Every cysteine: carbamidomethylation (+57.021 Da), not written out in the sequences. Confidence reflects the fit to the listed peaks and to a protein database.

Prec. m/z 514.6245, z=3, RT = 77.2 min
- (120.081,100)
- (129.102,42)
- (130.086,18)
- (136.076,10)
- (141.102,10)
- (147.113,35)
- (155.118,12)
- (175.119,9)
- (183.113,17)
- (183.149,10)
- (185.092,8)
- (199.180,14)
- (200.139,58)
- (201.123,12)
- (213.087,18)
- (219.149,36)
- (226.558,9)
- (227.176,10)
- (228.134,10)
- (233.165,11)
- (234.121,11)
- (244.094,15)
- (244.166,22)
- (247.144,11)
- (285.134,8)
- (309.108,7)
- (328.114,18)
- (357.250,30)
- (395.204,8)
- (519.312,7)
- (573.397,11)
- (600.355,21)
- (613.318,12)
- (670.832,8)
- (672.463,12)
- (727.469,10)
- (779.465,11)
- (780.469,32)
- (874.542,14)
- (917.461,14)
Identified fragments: 120.08 -> immonium F, 129.10 -> y1-H2O, 130.09 -> y1-NH3, 147.11 -> y1, 185.09 -> int(DP-CO), 200.14 -> a2, 213.09 -> int(DP), 228.13 -> b2, 328.11 -> int(DPD), 357.25 -> y3, 600.36 -> y10++, 727.47 -> y6, 874.54 -> y7
What it could be:
1. NIDPDLFEKIPIK (confidence 99%)
Calculated monoisotopic mass: 1540.8501 Da | Precursor mass error: +1.0 ppm | Share of listed intensity explained: 52% | Backbone bonds with an ion: 6 of 12 | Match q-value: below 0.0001 | Source protein: DUF4438 domain-containing protein (Ferpe_0637, H9UB73) | Residues: 160-172 | Precursor neutral mass: 1540.852 Da

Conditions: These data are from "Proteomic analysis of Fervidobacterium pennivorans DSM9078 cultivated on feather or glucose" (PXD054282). Sample source (organism): Fervidobacterium pennivorans DSM 9078. Recorded for this sample: strain: DSM 9078; genome: CP003260. Enzyme: trypsin. Spectrometer: Orbitrap Exploris 480.